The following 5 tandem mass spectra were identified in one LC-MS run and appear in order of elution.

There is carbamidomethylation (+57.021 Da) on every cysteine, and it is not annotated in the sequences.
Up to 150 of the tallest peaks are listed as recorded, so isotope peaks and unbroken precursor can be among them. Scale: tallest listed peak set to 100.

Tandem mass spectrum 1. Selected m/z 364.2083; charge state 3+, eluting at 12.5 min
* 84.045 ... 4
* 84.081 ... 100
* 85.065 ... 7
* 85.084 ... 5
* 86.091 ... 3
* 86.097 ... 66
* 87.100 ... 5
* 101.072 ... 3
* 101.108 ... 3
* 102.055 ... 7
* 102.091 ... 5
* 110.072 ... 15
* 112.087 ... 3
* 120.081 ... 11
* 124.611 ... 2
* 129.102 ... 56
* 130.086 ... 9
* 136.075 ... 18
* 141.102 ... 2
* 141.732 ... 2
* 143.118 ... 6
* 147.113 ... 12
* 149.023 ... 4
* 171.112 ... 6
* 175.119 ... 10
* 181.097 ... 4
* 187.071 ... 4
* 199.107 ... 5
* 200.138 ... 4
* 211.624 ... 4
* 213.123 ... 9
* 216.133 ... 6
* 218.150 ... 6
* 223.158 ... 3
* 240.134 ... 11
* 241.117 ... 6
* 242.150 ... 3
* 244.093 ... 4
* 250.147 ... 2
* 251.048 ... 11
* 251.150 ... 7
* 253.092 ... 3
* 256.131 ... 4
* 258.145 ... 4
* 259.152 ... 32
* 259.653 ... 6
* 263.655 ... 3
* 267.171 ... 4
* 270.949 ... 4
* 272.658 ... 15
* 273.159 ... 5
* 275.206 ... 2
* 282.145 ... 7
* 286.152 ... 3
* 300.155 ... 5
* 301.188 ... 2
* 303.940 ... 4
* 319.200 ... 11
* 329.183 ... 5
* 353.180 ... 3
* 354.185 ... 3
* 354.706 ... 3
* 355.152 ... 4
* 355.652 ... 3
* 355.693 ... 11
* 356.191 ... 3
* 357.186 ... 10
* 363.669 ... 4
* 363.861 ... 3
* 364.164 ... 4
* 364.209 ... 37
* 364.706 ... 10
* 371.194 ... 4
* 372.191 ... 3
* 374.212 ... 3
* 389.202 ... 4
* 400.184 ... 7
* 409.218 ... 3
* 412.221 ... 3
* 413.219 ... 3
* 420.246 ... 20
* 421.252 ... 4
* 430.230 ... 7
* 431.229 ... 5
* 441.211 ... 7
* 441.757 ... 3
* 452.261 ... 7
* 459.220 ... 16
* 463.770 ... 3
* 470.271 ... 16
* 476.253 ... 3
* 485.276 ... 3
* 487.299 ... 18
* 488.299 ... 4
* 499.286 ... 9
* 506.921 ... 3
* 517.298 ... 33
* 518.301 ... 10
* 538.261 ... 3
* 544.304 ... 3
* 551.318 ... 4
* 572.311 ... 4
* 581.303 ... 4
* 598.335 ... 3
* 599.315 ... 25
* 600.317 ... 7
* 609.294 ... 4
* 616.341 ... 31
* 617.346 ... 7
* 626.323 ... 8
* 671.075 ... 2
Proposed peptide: SKGEGIPTTAK with an M+2 precursor [90%]
Chemical formula: C46H81N13O17 | Neutral mass: 1089.603 Da (M+2 peak)
Peak labels:
  84.045 immonium E-H2O
  84.081 immonium K-NH3
  85.084 immonium K-NH3 M+1
  86.097 immonium L/I
  87.100 immonium L/I M+1
  101.108 immonium K
  102.055 immonium E
  129.102 y1-H2O
  130.086 y1-NH3
  147.113 y1
  199.107 b2-NH3
  200.138 y2-H2O
  216.133 b2
  218.150 y2
  244.093 int GEG
  250.147 y5-H2O++
  256.131 b3-NH3
  259.152 y5++
  259.653 y5++ M+1
  282.145 int EGI-H2O
  300.155 int EGI
  301.188 y3-H2O
  319.200 y3
  371.194 int PTTA
  372.191 int KGEG
  420.246 y4
  421.252 y4 M+1
  431.229 a5
  441.211 b5-H2O
  459.220 b5
  499.286 y5-H2O
  517.298 y5
  518.301 y5 M+1
  572.311 b6

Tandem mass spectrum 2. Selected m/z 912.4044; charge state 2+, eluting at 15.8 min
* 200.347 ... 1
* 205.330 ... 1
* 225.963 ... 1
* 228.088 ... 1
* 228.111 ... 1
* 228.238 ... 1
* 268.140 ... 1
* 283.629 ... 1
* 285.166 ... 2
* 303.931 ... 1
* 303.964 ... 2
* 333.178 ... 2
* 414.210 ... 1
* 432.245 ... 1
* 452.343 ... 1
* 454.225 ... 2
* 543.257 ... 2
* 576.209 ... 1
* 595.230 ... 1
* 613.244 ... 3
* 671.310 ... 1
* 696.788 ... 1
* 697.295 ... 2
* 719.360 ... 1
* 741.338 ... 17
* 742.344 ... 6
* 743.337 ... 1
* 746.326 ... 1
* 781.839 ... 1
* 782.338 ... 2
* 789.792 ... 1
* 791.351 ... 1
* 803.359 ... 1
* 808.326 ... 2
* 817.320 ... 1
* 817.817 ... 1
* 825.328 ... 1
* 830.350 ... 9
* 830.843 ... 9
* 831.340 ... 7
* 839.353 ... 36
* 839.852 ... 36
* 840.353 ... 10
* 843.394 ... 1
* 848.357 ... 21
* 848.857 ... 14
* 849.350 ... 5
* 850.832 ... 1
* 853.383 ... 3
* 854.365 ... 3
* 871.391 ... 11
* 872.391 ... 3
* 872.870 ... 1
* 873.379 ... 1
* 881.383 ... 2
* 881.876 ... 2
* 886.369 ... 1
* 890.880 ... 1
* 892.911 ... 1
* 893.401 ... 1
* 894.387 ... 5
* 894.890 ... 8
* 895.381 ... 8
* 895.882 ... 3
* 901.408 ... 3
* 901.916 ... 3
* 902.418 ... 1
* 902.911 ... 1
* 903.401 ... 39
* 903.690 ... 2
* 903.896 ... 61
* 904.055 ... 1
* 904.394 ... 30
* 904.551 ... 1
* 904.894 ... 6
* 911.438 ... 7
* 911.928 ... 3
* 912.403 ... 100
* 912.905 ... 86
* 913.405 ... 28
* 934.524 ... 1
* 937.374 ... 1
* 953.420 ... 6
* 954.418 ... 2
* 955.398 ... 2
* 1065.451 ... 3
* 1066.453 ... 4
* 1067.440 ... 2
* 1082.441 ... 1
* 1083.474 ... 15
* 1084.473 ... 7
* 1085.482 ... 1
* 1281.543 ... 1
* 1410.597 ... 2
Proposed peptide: QREEQAEPDGTEVADK, carrying a sodium ion in place of a proton (+21.982 Da) at an undetermined site [90%]
Neutral mass: 1822.794 Da
Peak labels:
  268.140 b2-NH3
  285.166 b2
  333.178 y3
  414.210 b3
  432.245 y4
  543.257 b4
  671.310 b5
  696.788 b12++
  697.295 y13-NH3++
  741.338 y7
  742.344 y7 M+1
  746.326 b13++
  781.839 b14++
  782.338 b14++ M+1
  830.350 b15-H2O++
  839.353 b15++
  839.852 b15++ M+1
  840.353 b15++ M+2
  843.394 a7
  853.383 b7-H2O
  854.365 b7-NH3
  871.391 b7
  872.391 b7 M+1
  903.401 parent-H2O++
  903.896 parent-NH3++
  904.394 parent-NH3++ M+1
  904.894 parent-NH3++ M+2
  912.403 parent++
  912.905 parent++ M+1
  913.405 parent++ M+2
  953.420 y9
  954.418 y9 M+1
  1065.451 b9-H2O
  1066.453 b9-NH3
  1083.474 b9
  1084.473 b9 M+1
  1085.482 b9 M+2
  1281.543 y12
  1410.597 y13

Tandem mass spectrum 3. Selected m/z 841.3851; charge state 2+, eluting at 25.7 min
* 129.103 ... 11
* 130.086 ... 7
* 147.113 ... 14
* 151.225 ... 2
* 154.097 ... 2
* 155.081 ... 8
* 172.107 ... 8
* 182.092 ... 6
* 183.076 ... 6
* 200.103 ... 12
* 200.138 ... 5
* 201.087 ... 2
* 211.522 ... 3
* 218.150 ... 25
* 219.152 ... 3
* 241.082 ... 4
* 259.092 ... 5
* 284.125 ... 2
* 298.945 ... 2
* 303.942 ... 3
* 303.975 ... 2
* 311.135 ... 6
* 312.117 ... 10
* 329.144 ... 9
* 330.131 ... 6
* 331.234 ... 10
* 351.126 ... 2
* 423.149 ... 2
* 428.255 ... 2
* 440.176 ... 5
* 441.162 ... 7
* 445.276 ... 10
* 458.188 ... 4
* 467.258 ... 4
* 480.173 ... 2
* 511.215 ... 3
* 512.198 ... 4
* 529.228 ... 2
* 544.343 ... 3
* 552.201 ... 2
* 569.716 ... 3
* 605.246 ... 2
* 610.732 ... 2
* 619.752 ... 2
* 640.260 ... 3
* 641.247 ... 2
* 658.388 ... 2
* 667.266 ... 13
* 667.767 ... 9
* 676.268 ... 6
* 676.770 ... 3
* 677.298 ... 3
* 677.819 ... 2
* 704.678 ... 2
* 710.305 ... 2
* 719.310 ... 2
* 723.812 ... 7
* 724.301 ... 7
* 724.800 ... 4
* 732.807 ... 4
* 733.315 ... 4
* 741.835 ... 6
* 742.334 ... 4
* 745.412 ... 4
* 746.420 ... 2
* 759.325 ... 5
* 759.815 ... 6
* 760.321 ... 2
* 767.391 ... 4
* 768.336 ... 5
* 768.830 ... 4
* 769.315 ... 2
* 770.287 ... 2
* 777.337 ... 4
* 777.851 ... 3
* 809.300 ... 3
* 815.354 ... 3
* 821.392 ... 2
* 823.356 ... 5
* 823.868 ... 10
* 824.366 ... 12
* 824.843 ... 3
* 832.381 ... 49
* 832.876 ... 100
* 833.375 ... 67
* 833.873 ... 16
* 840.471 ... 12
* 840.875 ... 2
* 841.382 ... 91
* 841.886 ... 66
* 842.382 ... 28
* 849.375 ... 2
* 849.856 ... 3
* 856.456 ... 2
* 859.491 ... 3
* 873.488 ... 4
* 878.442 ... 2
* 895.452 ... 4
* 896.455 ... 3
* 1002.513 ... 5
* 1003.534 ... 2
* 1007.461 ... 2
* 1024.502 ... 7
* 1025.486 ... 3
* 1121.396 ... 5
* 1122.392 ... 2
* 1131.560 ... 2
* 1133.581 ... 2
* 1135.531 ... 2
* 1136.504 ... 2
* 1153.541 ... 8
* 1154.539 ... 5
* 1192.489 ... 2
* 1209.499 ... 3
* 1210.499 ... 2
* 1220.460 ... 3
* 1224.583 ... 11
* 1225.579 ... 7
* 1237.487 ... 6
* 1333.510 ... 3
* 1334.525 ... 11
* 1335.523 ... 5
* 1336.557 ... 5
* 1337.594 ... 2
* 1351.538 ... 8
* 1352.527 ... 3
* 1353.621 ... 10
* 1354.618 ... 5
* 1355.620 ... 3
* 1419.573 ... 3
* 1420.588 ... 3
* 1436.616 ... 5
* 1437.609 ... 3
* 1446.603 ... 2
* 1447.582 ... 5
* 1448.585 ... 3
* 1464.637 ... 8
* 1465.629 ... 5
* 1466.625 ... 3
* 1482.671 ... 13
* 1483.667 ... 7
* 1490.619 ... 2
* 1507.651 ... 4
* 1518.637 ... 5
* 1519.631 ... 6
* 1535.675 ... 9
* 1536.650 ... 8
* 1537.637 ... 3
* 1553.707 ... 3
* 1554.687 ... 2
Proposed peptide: QAEEAEEQSNVNLAK, carrying a sodium ion in place of a proton (+21.982 Da) at an undetermined site [90%]
Neutral mass: 1680.756 Da
Peak labels:
  129.103 y1-H2O
  130.086 y1-NH3
  147.113 y1
  172.107 a2
  182.092 b2-H2O
  183.076 b2-NH3
  200.103 b2
  200.138 y2-H2O
  201.087 int AE
  218.150 y2
  219.152 y2 M+1
  241.082 int EE-H2O
  259.092 int EE
  311.135 b3-H2O
  312.117 b3-NH3
  329.144 b3
  330.131 int AEE
  331.234 y3
  428.255 y4-NH3
  440.176 b4-H2O
  441.162 b4-NH3
  445.276 y4
  458.188 b4
  480.173 int AEE(+21.98)Q
  511.215 b5-H2O
  512.198 b5-NH3
  529.228 b5
  544.343 y5
  640.260 b6-H2O
  641.247 b6-NH3
  658.388 y6
  733.315 y13-NH3++
  741.835 y13++
  742.334 y13++ M+1
  745.412 y7
  746.420 y7 M+1
  809.300 b7
  832.381 parent-H2O++
  832.876 parent-NH3++
  833.375 parent-NH3++ M+1
  833.873 parent-NH3++ M+2
  841.382 parent++
  841.886 parent++ M+1
  842.382 parent++ M+2
  856.456 y8-NH3
  873.488 y8
  1007.461 y9-NH3
  1024.502 y9
  1121.396 b10-NH3
  1122.392 b10-NH3 M+1
  1135.531 y10-H2O
  1136.504 y10-NH3
  1153.541 y10
  1154.539 y10 M+1
  1209.499 a11
  1210.499 a11 M+1
  1220.460 b11-NH3
  1224.583 y11
  1225.579 y11 M+1
  1237.487 b11
  1333.510 b12-H2O
  1334.525 b12-NH3
  1335.523 b12-NH3 M+1
  1351.538 b12
  1353.621 y12
  1354.618 y12 M+1
  1355.620 y12 M+2
  1436.616 a13
  1437.609 a13 M+1
  1446.603 b13-H2O
  1447.582 b13-NH3
  1448.585 b13-NH3 M+1
  1464.637 b13
  1465.629 b13 M+1
  1466.625 b13 M+2
  1482.671 y13
  1483.667 y13 M+1
  1518.637 b14-NH3
  1519.631 b14-NH3 M+1
  1535.675 b14
  1553.707 y14

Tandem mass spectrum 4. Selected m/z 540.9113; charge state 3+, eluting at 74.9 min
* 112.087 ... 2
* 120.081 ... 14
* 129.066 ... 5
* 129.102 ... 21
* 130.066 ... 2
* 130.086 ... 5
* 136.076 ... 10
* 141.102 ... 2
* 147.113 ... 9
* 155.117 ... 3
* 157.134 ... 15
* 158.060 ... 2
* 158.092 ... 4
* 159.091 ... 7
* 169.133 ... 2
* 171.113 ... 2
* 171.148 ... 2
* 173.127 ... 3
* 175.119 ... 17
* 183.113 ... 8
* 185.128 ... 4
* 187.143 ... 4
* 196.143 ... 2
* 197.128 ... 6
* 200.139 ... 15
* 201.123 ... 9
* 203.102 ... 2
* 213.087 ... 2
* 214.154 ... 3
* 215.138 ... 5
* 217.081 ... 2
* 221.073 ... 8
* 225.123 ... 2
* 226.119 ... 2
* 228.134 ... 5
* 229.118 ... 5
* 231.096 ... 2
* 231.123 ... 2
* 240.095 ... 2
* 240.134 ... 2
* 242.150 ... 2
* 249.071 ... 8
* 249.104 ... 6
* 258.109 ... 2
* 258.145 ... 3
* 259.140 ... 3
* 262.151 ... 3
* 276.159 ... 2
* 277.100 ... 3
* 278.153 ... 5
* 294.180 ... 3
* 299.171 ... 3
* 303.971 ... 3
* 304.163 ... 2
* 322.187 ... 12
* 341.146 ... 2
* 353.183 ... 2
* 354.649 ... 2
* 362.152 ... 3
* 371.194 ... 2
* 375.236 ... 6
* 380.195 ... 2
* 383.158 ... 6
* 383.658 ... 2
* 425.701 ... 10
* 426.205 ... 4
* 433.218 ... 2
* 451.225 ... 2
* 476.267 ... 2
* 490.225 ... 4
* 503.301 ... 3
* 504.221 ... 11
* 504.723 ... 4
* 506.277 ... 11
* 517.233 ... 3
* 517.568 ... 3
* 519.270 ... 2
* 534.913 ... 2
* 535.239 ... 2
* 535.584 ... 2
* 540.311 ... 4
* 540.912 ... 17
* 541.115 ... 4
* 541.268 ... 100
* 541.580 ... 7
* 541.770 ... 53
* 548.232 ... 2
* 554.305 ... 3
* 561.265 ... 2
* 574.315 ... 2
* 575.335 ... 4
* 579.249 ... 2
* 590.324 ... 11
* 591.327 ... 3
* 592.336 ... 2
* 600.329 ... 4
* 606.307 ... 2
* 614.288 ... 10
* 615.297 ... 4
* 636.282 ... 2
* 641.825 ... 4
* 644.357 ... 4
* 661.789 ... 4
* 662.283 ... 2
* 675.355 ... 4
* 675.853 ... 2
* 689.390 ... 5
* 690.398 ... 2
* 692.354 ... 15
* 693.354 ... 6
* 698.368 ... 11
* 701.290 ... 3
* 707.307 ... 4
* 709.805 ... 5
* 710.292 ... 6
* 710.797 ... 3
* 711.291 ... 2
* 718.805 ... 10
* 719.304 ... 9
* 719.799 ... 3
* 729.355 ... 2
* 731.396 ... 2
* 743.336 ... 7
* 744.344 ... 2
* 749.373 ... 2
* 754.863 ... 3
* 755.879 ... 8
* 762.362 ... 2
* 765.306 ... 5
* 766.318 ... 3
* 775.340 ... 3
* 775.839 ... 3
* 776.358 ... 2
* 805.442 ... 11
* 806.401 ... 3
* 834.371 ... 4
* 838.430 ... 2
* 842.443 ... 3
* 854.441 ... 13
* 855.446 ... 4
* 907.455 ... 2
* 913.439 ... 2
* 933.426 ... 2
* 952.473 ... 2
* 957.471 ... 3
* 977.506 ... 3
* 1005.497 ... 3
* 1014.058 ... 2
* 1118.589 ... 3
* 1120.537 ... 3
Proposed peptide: ALNLEEGIEYEFR and a calcium ion in place of two protons (+37.947 Da), position not fixed by the fragments [90%]
Neutral mass: 1619.712 Da
Peak labels:
  112.087 immonium R-NH3
  120.081 immonium F
  136.076 immonium Y
  157.134 a2
  158.092 y1-NH3
  175.119 y1
  185.128 b2
  226.119 y3++
  299.171 b3
  322.187 y2
  433.218 y3-H2O
  451.225 y3
  517.233 y12+++
  517.568 y12+++ M+1
  534.913 parent-H2O+++
  535.239 parent-NH3+++
  540.912 parent+++
  579.249 b5
  614.288 y4
  661.789 y10++
  709.805 y11-H2O++
  710.292 y11-NH3++
  710.797 y11-NH3++ M+1
  718.805 y11++
  719.304 y11++ M+1
  719.799 y11++ M+2
  743.336 y5
  744.344 y5 M+1
  765.306 b7
  775.340 y12++
  775.839 y12++ M+1
  913.439 y7

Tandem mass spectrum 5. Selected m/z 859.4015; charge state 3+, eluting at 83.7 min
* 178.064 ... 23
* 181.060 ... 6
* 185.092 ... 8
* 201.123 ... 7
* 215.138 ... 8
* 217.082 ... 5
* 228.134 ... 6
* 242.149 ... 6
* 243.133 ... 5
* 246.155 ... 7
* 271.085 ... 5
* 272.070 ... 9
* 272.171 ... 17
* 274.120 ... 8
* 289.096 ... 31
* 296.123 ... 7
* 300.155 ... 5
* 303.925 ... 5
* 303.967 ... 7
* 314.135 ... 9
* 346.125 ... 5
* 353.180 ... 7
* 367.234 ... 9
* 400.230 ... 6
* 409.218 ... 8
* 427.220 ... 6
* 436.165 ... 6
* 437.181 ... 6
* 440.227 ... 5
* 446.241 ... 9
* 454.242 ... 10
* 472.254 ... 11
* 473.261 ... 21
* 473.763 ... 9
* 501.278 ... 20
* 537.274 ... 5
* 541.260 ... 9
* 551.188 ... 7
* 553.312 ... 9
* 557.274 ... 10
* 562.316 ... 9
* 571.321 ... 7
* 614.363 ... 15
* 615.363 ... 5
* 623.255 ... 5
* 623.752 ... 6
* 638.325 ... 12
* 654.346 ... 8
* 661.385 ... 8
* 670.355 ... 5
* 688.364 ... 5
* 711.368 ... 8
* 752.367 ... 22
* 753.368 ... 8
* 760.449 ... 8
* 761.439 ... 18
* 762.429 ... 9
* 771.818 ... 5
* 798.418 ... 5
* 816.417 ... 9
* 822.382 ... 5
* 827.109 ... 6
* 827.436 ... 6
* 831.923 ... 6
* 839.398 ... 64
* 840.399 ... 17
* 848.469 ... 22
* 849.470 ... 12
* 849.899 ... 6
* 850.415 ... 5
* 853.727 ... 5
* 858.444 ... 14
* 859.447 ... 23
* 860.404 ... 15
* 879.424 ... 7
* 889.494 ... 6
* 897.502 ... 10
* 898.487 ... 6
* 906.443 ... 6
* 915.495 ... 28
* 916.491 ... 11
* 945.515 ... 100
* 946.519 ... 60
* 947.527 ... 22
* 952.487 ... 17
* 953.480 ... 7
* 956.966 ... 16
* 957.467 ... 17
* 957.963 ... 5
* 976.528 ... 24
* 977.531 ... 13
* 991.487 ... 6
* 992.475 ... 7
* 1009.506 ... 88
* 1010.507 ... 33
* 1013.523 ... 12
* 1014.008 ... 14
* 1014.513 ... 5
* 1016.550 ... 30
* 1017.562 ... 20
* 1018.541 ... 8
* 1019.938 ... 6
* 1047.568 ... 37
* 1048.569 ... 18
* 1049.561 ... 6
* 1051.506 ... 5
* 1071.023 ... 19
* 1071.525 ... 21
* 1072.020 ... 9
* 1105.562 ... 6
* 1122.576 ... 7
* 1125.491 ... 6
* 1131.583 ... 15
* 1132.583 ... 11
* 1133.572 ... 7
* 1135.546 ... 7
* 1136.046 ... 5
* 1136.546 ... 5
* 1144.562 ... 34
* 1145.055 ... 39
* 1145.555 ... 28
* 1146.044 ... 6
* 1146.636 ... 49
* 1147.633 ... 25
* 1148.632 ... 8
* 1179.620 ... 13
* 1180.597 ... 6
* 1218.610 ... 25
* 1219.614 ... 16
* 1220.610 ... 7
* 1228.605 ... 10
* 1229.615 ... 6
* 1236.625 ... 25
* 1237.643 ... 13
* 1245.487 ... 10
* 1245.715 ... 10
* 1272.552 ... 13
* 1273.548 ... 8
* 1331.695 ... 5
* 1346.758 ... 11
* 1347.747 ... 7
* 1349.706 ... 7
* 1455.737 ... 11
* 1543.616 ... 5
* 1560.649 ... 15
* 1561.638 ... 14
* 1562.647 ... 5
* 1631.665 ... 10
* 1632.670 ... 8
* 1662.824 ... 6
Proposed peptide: CQFDLTLSEELSDAPSFITQPR plus a sodium ion in place of a proton (+21.982 Da), site not determined [90%]
Neutral mass: 2575.183 Da
Peak labels:
  271.085 b2-H2O
  272.070 b2-NH3
  272.171 y2
  289.096 b2
  400.230 y3
  436.165 b3
  473.261 y8++
  473.763 y8++ M+1
  501.278 y4
  551.188 b4
  614.363 y5
  615.363 y5 M+1
  848.469 y7
  849.470 y7 M+1
  849.899 y15++
  853.727 parent-NH3+++
  906.443 y16++
  945.515 y8
  946.519 y8 M+1
  947.527 y8 M+2
  956.966 y17++
  957.467 y17++ M+1
  957.963 y17++ M+2
  1016.550 y9
  1017.562 y9 M+1
  1071.023 y19++
  1071.525 y19++ M+1
  1072.020 y19++ M+2
  1131.583 y10
  1132.583 y10 M+1
  1135.546 y20-H2O++
  1136.046 y20-H2O++ M+1
  1136.546 y20-H2O++ M+2
  1144.562 y20++
  1145.055 y20++ M+1
  1145.555 y20++ M+2
  1218.610 y11
  1219.614 y11 M+1
  1220.610 y11 M+2
  1331.695 y12
  1543.616 b13-NH3
  1560.649 b13

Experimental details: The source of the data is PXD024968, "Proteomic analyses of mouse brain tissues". The sample analysed here came from Mus musculus. The study examines brain proteome changes in a creatine transporter (Slc6a8) knockout mouse model of creatine transporter deficiency and the effect of intranasal dodecyl creatine ester treatment. Label-free proteomics was done on cortex, hippocampus, cerebellum, brain stem and muscle from wild-type, vehicle-treated knockout and treated knockout mice (8 per group). This run set holds vehicle-treated knockout and wild-type mice. Cleaved with trypsin. Recorded with HCD fragmentation (instrument: Q Exactive HF).